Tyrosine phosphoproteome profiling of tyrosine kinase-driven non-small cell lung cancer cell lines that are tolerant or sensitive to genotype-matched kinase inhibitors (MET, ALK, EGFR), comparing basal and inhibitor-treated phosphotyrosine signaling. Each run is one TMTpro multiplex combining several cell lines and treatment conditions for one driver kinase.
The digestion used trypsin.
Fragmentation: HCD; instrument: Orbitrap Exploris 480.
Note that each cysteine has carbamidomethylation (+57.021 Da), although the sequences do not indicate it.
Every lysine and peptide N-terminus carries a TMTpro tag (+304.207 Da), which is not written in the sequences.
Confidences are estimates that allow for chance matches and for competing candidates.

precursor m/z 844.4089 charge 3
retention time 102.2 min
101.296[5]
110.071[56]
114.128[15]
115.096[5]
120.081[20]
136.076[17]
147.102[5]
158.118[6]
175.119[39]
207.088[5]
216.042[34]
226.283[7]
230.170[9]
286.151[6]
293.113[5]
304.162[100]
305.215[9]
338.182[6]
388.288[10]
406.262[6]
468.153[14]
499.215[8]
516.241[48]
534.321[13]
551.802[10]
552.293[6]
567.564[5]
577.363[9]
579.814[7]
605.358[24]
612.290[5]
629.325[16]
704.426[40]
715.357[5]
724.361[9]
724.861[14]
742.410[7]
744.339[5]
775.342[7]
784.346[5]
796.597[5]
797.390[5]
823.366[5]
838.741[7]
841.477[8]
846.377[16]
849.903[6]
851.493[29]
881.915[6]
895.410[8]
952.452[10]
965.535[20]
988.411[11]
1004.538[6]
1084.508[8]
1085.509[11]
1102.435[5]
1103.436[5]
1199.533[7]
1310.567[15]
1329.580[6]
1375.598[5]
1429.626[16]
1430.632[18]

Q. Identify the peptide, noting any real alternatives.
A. TQAVFNHTEDY(+79.97)VLLPDER
How sure: 99%

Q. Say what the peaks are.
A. y1 175.119 | y2 304.162 | y4 516.241 | y5 629.325 | y6 742.410 | y7 841.477 | y8 1084.508 | y9 1199.533 | y11 1429.626 | b1 406.262 | b2 534.321 | b3 605.358 | b4 704.426 | b5 851.493 | b6 965.535 | b7++ 551.802 | b10++ 724.361 | b12++ 895.410 | y2-H2O 286.151 | y4-NH3 499.215 | y10-H2O 1310.567 | b10-H2O++ 715.357 | a3 577.363 | precursor-NH3+++ 838.741 | immonium H 110.071 | immonium F 120.081 | immonium Y 136.076 | immonium Y(ph) 216.042 | cleaved tag 305.215 | b10++ isotope 724.861 | y8 isotope 1085.509 | y11 isotope 1430.632

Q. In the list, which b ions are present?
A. b1, b2, b3, b4, b5, b6, b7, b10 and b12.

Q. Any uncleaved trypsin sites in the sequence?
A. None present.

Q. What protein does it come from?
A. Cleavage stimulation factor subunit 1 (CSTF1, Q05048), residues 357 to 374.